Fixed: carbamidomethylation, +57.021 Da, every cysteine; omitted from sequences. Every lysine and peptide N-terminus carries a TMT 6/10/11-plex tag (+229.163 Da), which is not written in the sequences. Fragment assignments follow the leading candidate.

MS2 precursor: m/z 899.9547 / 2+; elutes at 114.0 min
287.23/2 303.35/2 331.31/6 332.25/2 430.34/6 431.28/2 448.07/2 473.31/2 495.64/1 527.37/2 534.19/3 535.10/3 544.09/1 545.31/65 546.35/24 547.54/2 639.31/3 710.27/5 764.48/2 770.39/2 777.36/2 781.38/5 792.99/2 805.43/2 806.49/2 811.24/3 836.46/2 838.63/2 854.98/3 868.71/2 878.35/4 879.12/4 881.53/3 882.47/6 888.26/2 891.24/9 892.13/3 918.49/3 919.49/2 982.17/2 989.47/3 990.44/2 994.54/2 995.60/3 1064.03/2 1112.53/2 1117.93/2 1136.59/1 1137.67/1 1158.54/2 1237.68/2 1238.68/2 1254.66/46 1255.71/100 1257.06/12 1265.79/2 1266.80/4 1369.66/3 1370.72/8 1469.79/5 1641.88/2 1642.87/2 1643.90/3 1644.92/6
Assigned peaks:
m/z 331.31: b(1)
m/z 430.34: b(2)
m/z 431.28: b(2) iso1
m/z 527.37: b(3)-H2O
m/z 534.19: y(5)
m/z 545.31: b(3)
m/z 546.35: b(3) iso1
m/z 805.43: b(5)
m/z 881.53: y(8)
m/z 891.24: parent-H2O^2+
m/z 918.49: b(6)
m/z 919.49: b(6) iso1
m/z 989.47: b(7)
m/z 990.44: b(7) iso1
m/z 1136.59: b(8)
m/z 1254.66: y(11)
m/z 1265.79: b(9)
m/z 1369.66: y(12)
Interpretation: TVDPYLAFECAGAR
Est. probability: 99%
PTMs: only the fixed ones
Theoretical neutral mass: 1797.8923 Da
Backbone bonds with an ion: 8 of 13
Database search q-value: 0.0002
Protein match: Pyrophosphate:fructose 6-phosphate phosphotransferase (PAPYR_7759, A0ABQ8UHM6)
Species: Paratrimastix pyriformis
Measured neutral mass: 1797.895 Da
Order not fixed by the main ion series: P4-Y5, C10-R14

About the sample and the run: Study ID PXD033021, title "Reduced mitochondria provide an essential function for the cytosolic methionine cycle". Sample source (organism): Paratrimastix pyriformis. The proteins were cleaved with trypsin. Run on Orbitrap Fusion, fragmented with CID. Fragment tolerance: 0.5 m/z.